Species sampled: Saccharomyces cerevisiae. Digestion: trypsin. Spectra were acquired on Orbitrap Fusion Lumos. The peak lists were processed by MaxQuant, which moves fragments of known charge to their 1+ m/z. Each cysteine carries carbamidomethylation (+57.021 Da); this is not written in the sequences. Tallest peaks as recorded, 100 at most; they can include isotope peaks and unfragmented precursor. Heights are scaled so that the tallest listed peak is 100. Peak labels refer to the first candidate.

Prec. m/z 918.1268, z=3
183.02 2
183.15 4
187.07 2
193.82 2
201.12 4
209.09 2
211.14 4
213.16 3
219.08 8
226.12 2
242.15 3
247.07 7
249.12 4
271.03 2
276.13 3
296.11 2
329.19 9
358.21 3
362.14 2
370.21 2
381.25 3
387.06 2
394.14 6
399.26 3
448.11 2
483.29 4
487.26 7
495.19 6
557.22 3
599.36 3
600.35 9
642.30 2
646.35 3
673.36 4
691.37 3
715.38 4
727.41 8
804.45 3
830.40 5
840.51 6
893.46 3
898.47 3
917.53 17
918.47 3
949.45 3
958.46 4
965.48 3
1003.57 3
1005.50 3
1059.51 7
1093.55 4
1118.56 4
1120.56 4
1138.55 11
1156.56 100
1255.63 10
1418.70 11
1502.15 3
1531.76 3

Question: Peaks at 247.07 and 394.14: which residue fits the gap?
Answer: That is a gap of 147.07, so it matches phenylalanine (F) (residue mass 147.07).

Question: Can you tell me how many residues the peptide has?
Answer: It has 25 residues.

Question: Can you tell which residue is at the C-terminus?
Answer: Arginine, written R.

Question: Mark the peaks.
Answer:
m/z 329.19: y3 +PGR
m/z 487.26: y5 +GT
m/z 600.35: y6 +I
m/z 715.38: y7 +D
m/z 830.40: y8 +D
m/z 958.46: y9 +Q
m/z 1059.51: y10 +T
m/z 1156.56: y11 +P
m/z 1255.63: y12 +V
m/z 1418.70: y13 +Y
m/z 247.07: b2 +DM
m/z 394.14: b3 +F
m/z 495.19: b4 +T
m/z 965.48: b8
m/z 1138.55: y11-H2O
m/z 219.08: a2
m/z 183.15: int. PL-CO
m/z 211.14: int. PL
m/z 242.15: int. QL
m/z 249.12: int. FT
m/z 358.21: int. PLF
m/z 370.21: int. LGAQ
m/z 557.22: int. PTQDD
m/z 599.36: int. PLFLGA

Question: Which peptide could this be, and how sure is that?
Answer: DMFTPLFLGAQLYVPTQDDIGTPGR (high)

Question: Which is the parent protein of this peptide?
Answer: L-2-aminoadipate reductase (LYS2, P07702), residues 471 to 495.

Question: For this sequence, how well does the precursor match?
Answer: The theoretical value, m/z 918.1265, yields a relative error of +0.3 ppm.